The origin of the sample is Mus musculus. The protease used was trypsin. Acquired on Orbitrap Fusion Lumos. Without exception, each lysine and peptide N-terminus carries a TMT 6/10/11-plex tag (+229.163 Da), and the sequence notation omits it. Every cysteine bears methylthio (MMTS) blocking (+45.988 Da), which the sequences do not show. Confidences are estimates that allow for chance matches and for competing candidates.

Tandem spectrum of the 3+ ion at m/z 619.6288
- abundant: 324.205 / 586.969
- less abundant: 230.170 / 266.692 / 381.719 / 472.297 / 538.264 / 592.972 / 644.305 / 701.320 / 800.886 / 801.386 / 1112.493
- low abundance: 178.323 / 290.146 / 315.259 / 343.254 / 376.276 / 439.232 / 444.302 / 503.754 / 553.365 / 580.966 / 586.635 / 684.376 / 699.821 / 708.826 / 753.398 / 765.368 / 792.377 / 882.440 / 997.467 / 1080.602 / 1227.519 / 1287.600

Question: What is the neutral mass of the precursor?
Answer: That works out to 1855.865 Da: (m/z − 1.00728) × 3.

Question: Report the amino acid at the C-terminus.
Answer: K, lysine.

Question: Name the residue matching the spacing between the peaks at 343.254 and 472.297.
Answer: The residue matching the gap of 129.043 is glutamate (E), residue mass 129.043.

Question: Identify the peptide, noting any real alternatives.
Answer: LEPDS(+79.97)EDDDRK - 99%

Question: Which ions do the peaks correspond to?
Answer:
cleaved tag	230.17
y2^2	266.69
a1	315.26
y3^2	324.21
b1	343.25
y1	376.28
y4^2	381.72
y5^2	439.23
a2	444.30
b2	472.30
y6^2	503.75
y7-H3PO4^2	538.26
p-H3PO4^3	586.97
y9-H3PO4^2	644.31
b4	684.38
y10-H3PO4^2	708.83
b5-H3PO4	753.40
b6-H3PO4	882.44
b7-H3PO4	997.47
b8-H3PO4	1112.49
b9-H3PO4	1227.52
y9-H3PO4	1287.60